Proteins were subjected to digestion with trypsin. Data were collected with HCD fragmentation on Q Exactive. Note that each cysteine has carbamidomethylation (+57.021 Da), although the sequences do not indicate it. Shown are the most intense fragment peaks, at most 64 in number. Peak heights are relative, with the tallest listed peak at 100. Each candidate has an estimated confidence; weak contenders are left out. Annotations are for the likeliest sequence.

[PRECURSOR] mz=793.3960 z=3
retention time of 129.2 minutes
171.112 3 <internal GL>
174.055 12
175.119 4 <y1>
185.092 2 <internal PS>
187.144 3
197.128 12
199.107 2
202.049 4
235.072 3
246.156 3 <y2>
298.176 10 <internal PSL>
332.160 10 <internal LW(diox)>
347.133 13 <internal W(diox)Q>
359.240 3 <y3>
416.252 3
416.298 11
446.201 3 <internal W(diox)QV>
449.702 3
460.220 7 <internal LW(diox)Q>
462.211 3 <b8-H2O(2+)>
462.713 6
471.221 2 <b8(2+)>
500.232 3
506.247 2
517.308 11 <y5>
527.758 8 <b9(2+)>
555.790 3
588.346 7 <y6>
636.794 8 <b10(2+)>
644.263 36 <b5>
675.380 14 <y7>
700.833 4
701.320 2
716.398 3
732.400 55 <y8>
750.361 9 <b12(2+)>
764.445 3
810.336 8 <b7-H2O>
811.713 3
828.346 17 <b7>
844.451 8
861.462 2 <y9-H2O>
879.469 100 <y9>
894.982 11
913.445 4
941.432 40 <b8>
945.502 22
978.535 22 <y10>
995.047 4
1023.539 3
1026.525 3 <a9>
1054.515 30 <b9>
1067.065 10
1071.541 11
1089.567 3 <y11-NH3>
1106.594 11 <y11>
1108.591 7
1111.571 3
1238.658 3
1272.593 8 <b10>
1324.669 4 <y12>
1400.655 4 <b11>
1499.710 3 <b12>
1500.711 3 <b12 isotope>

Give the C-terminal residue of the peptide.
R, that is, arginine.

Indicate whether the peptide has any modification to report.
Yes, the peptide has dioxidation on W10.

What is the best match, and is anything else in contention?
#1 NREEDPSLLW(diox)QVFGSATGLAR (high)

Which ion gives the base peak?
That's y9 at m/z 879.469, in other words the last 9 residues (FGSATGLAR), charge 1+.